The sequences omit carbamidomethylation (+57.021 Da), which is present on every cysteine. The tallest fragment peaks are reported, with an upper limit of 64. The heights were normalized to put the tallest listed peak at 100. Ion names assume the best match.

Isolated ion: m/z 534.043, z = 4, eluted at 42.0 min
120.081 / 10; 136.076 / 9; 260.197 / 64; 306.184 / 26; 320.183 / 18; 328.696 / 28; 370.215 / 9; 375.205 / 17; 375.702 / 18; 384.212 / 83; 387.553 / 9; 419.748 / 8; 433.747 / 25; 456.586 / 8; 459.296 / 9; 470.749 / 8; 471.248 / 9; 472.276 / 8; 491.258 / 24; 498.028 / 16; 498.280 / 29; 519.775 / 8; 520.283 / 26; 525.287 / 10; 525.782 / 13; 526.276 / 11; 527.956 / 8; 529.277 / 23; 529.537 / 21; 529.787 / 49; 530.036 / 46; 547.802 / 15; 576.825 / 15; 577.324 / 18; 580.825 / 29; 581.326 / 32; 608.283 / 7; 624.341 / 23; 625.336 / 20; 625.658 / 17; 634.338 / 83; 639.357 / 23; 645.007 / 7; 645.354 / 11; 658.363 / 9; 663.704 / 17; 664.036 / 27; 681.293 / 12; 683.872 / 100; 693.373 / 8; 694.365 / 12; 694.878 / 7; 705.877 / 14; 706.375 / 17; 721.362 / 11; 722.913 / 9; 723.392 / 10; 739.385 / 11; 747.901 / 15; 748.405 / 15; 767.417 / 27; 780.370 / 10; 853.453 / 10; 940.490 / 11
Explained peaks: 260.197 is y2; 472.276 is y4; 853.453 is y7; 940.490 is y8; 470.749 is y8^2; 520.283 is y9^2; 576.825 is y10^2; 634.338 is y11^2; 683.872 is y12^2; 747.901 is y13^2; 663.704 is y17^3; 498.028 is y17^4; 526.276 is b5; 639.357 is b6; 320.183 is b6^2; 767.417 is b7; 384.212 is b7^2; 433.747 is b8^2; 491.258 is b9^2; 547.802 is b10^2; 739.385 is y6-NH3; 625.336 is y11-H2O^2; 375.205 is b7-H2O^2; 375.702 is b7-NH3^2; 498.280 is a5; 529.537 is parent-H2O^4; 529.787 is parent-NH3^4; 120.081 is imm(F); 471.248 is y8^2 isotope; 530.036 is parent-NH3^4 isotope; 577.324 is y10^2 isotope; 664.036 is y17^3 isotope; 748.405 is y13^2 isotope
Top candidate: SGPRQLQVDLVSPHFPDIK
Reliability: confident, 99%
Could also be: none found
Modifications: none
Theoretical neutral mass: 2132.1378 Da
Intensity explained: 68%
Precursor neutral mass: 2132.143 Da
Order not fixed by the main ion series: S1-G2, P3-Q5, P13-F15, P16-D17, I18-K19

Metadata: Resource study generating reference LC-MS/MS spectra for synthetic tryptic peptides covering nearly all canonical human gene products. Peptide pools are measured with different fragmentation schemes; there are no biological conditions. The sample: run type: standard. The fragmentation method was HCD. The peptides are synthetic standards.